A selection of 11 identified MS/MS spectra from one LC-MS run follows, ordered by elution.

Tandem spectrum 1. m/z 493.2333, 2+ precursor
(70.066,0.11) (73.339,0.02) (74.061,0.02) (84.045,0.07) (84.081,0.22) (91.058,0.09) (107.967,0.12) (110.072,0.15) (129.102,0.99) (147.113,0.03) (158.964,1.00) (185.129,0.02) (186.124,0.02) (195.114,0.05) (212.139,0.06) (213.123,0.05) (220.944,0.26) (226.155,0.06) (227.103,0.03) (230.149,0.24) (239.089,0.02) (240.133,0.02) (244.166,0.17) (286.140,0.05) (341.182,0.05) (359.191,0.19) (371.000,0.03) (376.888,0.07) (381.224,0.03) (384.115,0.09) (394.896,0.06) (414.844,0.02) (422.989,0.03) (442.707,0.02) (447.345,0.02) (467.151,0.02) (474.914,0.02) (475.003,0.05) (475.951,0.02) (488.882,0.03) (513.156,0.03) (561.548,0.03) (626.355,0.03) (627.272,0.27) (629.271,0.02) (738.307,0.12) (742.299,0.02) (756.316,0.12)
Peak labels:
  147.113 y1
  244.166 y2
  381.224 y3
  627.272 y5
  756.316 y6
  442.707 y7++
  230.149 b2
  359.191 b3
  742.299 b6
  129.102 y1-H2O
  226.155 y2-H2O
  738.307 y6-H2O
  212.139 b2-H2O
  213.123 b2-NH3
  341.182 b3-H2O
  74.061 a1
  384.115 internal PC[+45.9877]H
  513.156 internal EPC[+45.9877]H
  70.066 imm. P
  84.045 imm. E-H2O
  84.081 imm. K-NH3
  110.072 imm. H
Ranked matches:
* TKEPC[+45.9877]HPK (0.90)

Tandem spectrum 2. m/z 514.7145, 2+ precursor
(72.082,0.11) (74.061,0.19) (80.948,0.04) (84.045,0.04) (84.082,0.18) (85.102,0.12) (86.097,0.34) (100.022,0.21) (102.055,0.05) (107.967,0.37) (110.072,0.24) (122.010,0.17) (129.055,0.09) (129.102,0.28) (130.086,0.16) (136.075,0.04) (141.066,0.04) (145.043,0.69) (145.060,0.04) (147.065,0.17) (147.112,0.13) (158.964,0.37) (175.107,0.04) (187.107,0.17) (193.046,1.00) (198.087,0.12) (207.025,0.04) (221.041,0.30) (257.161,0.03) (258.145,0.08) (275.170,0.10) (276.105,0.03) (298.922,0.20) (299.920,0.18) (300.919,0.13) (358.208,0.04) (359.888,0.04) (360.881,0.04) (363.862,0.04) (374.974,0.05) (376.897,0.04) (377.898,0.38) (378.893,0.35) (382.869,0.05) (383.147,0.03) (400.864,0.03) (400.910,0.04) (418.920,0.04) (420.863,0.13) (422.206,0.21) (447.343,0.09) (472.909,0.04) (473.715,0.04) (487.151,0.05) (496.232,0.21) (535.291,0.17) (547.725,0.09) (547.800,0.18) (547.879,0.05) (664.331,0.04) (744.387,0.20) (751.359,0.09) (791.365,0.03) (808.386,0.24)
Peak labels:
  147.112 y1
  275.170 y2
  422.206 y3
  535.291 y4
  664.331 y5
  751.359 y6
  808.386 y7
  221.041 b2
  129.102 y1-H2O
  130.086 y1-NH3
  257.161 y2-H2O
  258.145 y2-NH3
  358.208 y3-CH4SO
  744.387 y7-CH4SO
  791.365 y7-NH3
  193.046 a2
  84.045 imm. E-H2O
  84.082 imm. K-NH3
  86.097 imm. L/I
  102.055 imm. E
Ranked matches:
* AC[+45.9877]GSEIM[+15.9949]QK (0.90)

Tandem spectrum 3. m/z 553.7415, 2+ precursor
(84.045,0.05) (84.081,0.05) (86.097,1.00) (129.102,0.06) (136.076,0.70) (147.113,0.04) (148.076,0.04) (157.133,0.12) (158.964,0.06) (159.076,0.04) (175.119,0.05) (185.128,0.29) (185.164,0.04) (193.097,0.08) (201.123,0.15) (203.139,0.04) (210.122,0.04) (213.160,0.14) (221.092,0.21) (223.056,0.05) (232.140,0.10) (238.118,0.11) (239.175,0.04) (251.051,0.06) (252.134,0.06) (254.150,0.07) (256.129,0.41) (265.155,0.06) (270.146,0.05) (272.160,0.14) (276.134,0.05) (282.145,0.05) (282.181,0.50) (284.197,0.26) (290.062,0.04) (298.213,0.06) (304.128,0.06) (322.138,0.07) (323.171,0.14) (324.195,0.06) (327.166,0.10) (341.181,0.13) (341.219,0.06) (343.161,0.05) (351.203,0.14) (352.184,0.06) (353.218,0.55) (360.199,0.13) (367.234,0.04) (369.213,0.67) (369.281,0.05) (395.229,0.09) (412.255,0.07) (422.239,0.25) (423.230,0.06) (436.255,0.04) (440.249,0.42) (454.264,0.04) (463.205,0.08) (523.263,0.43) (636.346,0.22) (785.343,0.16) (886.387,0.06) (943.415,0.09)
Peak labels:
  175.119 y1
  232.140 y2
  360.199 y3
  523.263 y4
  636.346 y5
  785.343 y6
  886.387 y7
  943.415 y8
  221.092 b2
  322.138 b3
  463.205 y8-H2O++
  304.128 b3-H2O
  193.097 a2
  84.045 imm. Q-NH3
  86.097 imm. L/I
  136.076 imm. Y
Ranked matches:
* YGTC[+45.9877]IYQGR (0.90)

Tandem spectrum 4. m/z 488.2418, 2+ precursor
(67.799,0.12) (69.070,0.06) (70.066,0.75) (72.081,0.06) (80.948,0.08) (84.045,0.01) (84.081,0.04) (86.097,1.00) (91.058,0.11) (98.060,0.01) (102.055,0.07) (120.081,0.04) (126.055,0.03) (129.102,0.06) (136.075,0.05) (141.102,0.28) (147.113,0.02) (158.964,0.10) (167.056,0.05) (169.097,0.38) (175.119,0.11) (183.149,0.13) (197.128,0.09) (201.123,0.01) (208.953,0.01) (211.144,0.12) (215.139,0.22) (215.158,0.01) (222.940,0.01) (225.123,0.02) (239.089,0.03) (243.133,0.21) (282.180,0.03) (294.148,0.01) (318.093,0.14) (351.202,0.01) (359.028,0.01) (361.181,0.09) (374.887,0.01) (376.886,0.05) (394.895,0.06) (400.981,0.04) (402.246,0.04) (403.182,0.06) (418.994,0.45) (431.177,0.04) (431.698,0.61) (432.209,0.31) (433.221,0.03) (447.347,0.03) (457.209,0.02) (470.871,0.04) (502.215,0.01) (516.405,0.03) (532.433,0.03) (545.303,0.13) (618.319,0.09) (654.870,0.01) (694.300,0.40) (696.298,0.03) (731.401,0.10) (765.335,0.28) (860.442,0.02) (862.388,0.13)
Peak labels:
  175.119 y1
  361.181 y3
  545.303 y5
  694.300 y6
  765.335 y7
  862.388 y8
  431.698 y8++
  211.144 b2
  282.180 b3
  431.177 b4
  183.149 a2
  403.182 a4
  141.102 internal PA-CO
  169.097 internal PA
  318.093 internal PAC[+45.9877]
  502.215 internal PAC[+45.9877]IA
  70.066 imm. P
  84.045 imm. E-H2O
  86.097 imm. L/I
  102.055 imm. E
Ranked matches:
* IPAC[+45.9877]IAGER (0.90)

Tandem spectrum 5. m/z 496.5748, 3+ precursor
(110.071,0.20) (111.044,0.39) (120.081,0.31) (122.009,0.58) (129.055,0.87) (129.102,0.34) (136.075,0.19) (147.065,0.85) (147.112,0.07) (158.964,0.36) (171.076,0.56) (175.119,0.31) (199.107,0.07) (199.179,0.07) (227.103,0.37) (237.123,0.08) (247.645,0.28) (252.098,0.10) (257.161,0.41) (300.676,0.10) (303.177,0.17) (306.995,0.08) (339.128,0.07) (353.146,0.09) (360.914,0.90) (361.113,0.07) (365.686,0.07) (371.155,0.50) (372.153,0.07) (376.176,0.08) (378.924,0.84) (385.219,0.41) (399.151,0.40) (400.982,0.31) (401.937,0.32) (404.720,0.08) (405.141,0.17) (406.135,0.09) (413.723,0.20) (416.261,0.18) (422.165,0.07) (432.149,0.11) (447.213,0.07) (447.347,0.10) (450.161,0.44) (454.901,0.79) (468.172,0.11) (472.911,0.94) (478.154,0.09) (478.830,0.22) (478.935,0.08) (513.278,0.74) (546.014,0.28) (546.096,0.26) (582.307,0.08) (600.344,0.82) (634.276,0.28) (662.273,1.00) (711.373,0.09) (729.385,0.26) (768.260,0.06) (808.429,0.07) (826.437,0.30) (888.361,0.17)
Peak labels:
  175.119 y1
  303.177 y2
  416.261 y3
  257.161 y4++
  600.344 y5
  300.676 y5++
  729.385 y6
  826.437 y7
  413.723 y7++
  385.219 b3
  513.278 b4
  662.273 b5
  888.361 b7
  711.373 y6-H2O
  808.429 y7-H2O
  404.720 y7-H2O++
  634.276 a5
Ranked matches:
* RLDQC[+45.9877]PESPLQR (0.90)

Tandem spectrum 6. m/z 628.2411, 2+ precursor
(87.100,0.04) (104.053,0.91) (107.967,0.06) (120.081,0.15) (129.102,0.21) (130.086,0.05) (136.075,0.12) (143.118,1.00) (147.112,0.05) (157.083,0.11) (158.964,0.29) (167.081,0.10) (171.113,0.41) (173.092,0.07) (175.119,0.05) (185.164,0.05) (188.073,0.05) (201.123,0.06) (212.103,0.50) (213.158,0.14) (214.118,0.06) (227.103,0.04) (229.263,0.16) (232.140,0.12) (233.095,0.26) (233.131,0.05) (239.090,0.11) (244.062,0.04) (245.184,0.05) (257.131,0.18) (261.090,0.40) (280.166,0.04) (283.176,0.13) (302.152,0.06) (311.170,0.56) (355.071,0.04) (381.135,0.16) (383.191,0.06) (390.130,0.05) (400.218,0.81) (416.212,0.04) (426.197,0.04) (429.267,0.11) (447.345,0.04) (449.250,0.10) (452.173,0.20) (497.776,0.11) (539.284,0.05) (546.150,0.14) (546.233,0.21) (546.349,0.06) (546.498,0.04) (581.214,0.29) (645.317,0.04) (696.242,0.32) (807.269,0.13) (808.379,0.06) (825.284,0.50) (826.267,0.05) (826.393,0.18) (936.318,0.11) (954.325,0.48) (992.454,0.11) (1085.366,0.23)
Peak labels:
  175.119 y1
  232.140 y2
  381.135 y3
  452.173 y4
  581.214 y5
  696.242 y6
  825.284 y7
  954.325 y8
  1085.366 y9
  171.113 b2
  302.152 b3
  807.269 y7-H2O
  936.318 y8-H2O
  143.118 a2
  233.095 internal ME-CO
  261.090 internal ME
  390.130 internal MEE
  104.053 imm. M
Ranked matches:
* GIMEEDEAC[+45.9877]GR (0.90)

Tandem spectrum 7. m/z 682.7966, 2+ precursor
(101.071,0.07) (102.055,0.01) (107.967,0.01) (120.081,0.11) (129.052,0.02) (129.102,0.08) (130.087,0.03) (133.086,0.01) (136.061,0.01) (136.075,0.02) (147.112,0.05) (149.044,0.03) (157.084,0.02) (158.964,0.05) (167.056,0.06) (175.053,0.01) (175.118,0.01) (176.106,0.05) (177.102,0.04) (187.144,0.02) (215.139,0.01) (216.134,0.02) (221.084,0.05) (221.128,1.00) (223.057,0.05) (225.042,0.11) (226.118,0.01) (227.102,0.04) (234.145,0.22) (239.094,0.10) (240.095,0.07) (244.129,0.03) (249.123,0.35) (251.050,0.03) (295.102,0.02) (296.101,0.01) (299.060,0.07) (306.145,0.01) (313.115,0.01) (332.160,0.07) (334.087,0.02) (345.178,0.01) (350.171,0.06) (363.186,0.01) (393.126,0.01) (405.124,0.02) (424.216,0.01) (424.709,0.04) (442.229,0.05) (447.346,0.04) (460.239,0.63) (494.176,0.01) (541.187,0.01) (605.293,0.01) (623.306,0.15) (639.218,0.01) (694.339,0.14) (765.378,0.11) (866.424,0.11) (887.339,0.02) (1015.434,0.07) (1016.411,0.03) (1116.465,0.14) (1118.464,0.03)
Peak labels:
  147.112 y1
  234.145 y2
  363.186 y3
  460.239 y4
  623.306 y5
  694.339 y6
  765.378 y7
  866.424 y8
  1116.465 y10
  249.123 b2
  350.171 b3
  129.102 y1-H2O
  130.087 y1-NH3
  216.134 y2-H2O
  345.178 y3-H2O
  442.229 y4-H2O
  605.293 y5-H2O
  424.709 y8-H2O++
  332.160 b3-H2O
  887.339 b8-H2O
  221.128 a2
  223.057 internal TC[+45.9877]-CO
  226.118 internal TAA-H2O
  227.102 internal PE
  244.129 internal TAA
  251.050 internal TC[+45.9877]
  306.145 internal AAY
  393.126 internal C[+45.9877]TAA
  102.055 imm. E
  120.081 imm. F
  136.075 imm. Y
Ranked matches:
* TFTC[+45.9877]TAAYPESK (0.90)

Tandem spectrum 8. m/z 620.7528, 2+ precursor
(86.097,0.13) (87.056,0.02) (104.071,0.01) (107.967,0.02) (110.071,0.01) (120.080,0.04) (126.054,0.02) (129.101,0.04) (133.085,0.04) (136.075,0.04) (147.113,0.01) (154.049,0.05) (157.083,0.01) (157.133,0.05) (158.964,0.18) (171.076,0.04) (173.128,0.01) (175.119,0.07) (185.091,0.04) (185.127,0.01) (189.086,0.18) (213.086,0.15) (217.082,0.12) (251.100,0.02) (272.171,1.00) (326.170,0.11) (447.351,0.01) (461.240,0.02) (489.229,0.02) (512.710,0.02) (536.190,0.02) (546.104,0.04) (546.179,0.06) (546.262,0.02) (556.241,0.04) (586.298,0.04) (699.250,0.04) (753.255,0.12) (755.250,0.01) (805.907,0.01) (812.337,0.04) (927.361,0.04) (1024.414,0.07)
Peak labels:
  175.119 y1
  272.171 y2
  536.190 y4
  699.250 y5
  812.337 y6
  927.361 y7
  1024.414 y8
  512.710 y8++
  217.082 b2
  189.086 a2
  185.091 internal PD-CO
  213.086 internal PD
  326.170 internal PDL
  489.229 internal PDLY
  753.255 internal PDLYC[+45.9877]D
  86.097 imm. L/I
  136.075 imm. Y
Ranked matches:
* SEPDLYC[+45.9877]DPR (0.90)

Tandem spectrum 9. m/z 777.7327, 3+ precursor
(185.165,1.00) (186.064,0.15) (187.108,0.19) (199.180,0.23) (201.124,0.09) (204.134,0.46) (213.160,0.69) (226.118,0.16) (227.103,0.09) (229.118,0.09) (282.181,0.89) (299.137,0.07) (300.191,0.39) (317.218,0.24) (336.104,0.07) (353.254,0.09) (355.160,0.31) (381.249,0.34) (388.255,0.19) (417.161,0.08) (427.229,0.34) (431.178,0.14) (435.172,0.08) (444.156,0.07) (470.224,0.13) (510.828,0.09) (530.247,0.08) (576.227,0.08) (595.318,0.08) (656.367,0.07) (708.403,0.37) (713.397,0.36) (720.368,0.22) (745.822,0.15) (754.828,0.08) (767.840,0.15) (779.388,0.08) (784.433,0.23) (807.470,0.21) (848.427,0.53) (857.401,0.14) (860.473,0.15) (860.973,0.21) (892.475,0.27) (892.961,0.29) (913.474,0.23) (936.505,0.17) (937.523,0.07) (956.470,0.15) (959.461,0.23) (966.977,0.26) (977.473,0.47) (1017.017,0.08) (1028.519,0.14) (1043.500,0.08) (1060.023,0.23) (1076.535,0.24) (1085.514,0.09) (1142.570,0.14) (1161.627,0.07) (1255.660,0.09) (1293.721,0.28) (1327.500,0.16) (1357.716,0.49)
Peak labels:
  204.134 y2
  317.218 y3
  388.255 y4
  720.368 y7
  848.427 y9
  977.473 y10
  1076.535 y11
  595.318 y12++
  1357.716 y14
  892.475 y18++
  966.977 y19++
  1060.023 y21++
  213.160 b2
  300.191 b3
  1142.570 b11
  1255.660 b12
  187.108 y2-NH3
  713.397 y8-CH4SO
  784.433 y9-CH4SO
  913.474 y10-CH4SO
  959.461 y10-H2O
  1293.721 y14-CH4SO
  860.473 y18-CH4SO++
  282.181 b3-H2O
  381.249 b4-H2O
  530.247 b5-H2O
  956.470 b9-H2O
  185.165 a2
  201.124 internal LS
  229.118 internal VE
  299.137 internal PSN
  336.104 internal SVC[+45.9877]
  427.229 internal PSNK
  860.973 y18-CH4SO++ iso1
Ranked matches:
* VLSVC[+45.9877]PSNKPAIVEAGGM[+15.9949]QALGK (0.90)

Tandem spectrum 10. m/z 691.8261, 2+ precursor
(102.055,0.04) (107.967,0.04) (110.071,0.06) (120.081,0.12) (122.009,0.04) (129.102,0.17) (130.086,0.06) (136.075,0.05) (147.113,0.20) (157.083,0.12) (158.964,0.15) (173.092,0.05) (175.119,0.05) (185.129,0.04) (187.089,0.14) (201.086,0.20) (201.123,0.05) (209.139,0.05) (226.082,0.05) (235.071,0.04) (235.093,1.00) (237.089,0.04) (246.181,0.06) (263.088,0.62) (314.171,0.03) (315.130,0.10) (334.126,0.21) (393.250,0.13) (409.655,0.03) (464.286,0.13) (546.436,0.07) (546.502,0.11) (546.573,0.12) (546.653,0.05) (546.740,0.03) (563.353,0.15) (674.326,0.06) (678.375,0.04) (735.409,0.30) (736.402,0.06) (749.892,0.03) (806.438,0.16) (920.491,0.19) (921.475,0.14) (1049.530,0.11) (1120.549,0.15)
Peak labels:
  147.113 y1
  246.181 y2
  393.250 y3
  464.286 y4
  563.353 y5
  678.375 y6
  735.409 y7
  806.438 y8
  920.491 y9
  1049.530 y10
  1120.549 y11
  263.088 b2
  334.126 b3
  129.102 y1-H2O
  130.086 y1-NH3
  122.009 a1
  235.093 a2
  173.092 internal AE-CO
  185.129 internal LA
  201.086 internal AE
  314.171 internal LAE
  315.130 internal AEN
  102.055 imm. E
  120.081 imm. F
Ranked matches:
* C[+45.9877]LAENAGDVAFVK (0.90)

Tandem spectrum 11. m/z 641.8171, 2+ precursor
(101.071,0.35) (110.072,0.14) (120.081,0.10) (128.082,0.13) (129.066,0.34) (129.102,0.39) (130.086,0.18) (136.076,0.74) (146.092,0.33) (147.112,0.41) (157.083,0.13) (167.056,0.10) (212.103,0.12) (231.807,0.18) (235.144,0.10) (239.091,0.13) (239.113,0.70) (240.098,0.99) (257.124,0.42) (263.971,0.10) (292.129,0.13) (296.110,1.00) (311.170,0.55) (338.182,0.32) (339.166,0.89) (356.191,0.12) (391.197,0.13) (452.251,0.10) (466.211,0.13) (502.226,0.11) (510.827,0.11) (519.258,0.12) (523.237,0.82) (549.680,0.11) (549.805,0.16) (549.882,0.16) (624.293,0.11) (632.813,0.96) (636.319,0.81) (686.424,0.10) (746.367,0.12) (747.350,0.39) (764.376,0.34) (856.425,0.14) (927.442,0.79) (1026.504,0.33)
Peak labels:
  147.112 y1
  296.110 y2
  466.211 y4
  523.237 y5
  636.319 y6
  764.376 y7
  927.442 y8
  1026.504 y9
  257.124 b2
  356.191 b3
  519.258 b4
  129.102 y1-H2O
  130.086 y1-NH3
  747.350 y7-NH3
  239.113 b2-H2O
  240.098 b2-NH3
  338.182 b3-H2O
  339.166 b3-NH3
  502.226 b4-NH3
  856.425 b8-H2O
  101.071 a1
  632.813 prec-H2O++
  292.129 internal YQ
  391.197 internal QVY
  136.076 imm. Y
Ranked matches:
* QQVYQLGGIC[+45.9877]K (0.90)

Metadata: The protease here was trypsin. Setup: Q Exactive, HCD.